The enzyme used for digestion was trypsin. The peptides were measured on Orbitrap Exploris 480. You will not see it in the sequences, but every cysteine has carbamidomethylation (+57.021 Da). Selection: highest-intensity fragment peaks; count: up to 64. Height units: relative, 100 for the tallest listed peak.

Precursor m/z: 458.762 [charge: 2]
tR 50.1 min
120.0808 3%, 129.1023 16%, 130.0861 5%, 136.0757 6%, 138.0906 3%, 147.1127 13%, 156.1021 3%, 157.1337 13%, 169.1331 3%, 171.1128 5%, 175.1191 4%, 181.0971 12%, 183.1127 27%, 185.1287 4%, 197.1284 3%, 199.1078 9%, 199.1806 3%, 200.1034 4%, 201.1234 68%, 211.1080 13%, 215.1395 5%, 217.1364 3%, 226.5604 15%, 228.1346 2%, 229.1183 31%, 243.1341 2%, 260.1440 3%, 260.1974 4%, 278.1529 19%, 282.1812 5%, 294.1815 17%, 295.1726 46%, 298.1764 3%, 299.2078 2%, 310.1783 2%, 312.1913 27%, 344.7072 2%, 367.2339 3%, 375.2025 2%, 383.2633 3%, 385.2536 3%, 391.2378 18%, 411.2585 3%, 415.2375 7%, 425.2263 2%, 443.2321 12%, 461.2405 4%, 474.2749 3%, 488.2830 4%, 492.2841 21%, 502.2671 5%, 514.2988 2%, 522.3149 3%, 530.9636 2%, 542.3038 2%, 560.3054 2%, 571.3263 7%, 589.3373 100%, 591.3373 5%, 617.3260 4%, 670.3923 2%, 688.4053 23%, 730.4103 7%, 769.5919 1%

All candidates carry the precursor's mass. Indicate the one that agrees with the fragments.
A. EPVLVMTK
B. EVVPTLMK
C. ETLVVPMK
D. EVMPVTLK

It is B, EVVPTLMK. b and y ions matched: 1 for A, 9 for B, 4 for C and 5 for D.

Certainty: almost certain
Peaks accounted for: 129.1023: y(1)-18; 130.0861: y(1)-17; 147.1127: y(1); 169.1331: internal VP-28; 171.1128: internal PT-28; 181.0971: internal PT-18; 197.1284: internal VP; 199.1078: internal PT; 201.1234: a(2); 211.1080: b(2)-18; 215.1395: internal TL; 229.1183: b(2); 260.1440: y(2)-18; 278.1529: y(2); 294.1815: internal PTL-18; 295.1726: y(5)(2+); 298.1764: internal VPT; 310.1783: b(3)-18; 312.1913: internal PTL; 344.7072: y(6)(2+); 391.2378: y(3); 411.2585: internal VPTL; 443.2321: internal PTLM; 474.2749: y(4)-18; 492.2841: y(4); 571.3263: y(5)-18; 589.3373: y(5); 670.3923: y(6)-18; 688.4053: y(6)